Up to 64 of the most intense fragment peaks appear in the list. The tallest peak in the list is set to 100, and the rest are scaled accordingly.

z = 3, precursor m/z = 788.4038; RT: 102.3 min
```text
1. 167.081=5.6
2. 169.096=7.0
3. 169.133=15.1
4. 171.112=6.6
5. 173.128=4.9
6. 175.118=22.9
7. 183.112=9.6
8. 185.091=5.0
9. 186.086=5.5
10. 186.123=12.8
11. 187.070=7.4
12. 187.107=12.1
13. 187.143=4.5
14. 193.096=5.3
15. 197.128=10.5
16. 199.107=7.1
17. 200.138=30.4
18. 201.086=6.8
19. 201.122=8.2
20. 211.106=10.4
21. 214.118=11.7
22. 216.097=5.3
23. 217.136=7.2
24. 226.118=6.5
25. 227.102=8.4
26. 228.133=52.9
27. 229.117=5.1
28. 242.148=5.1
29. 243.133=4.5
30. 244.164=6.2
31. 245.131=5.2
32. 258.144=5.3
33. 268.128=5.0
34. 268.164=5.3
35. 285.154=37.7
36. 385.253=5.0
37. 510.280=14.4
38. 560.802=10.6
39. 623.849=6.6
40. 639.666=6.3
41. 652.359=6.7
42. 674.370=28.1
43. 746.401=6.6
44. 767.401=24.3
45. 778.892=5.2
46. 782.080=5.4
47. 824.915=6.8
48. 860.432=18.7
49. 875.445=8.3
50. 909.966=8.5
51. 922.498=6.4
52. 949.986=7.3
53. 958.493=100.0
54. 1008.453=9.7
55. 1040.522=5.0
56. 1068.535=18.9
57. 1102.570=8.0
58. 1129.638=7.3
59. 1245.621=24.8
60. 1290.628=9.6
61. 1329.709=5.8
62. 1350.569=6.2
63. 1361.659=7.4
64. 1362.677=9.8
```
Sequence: NLGYPVADADTPSAYLSSRPIR
Probability correct: 99%
Modified residues: none | Matched intensity: 63% | Bonds covered: 11 of 21 | Species: Sparus aurata
Peak identities: 167.081 -> internal PS-H2O | 169.133 -> internal PV-CO | 171.112 -> internal LG | 173.128 -> internal LS-CO | 175.118 -> y1 | 183.112 -> internal LS-H2O | 185.091 -> internal PS | 187.070 -> internal AD | 197.128 -> internal PV | 199.107 -> internal TP | 200.138 -> a2 | 201.122 -> internal LS | 211.106 -> b2-NH3 | 228.133 -> b2 | 268.128 -> b3-NH3 | 268.164 -> internal PVA | 285.154 -> b3 | 385.253 -> y3 | 623.849 -> y11^2 | 674.370 -> y12^2 | 767.401 -> y14^2 | 824.915 -> y15^2 | 860.432 -> y16^2 | 909.966 -> y17^2 | 949.986 -> y18-NH3^2 | 958.493 -> y18^2 | 1068.535 -> y20^2 | 1329.709 -> y12-H2O

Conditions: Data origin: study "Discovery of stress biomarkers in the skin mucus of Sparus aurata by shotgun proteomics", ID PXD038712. The sample material stems from Sparus aurata. Sample conditions: material: skin mucus; treatment: hypoxia. Cleavage enzyme: trypsin. Data were collected on Q Exactive.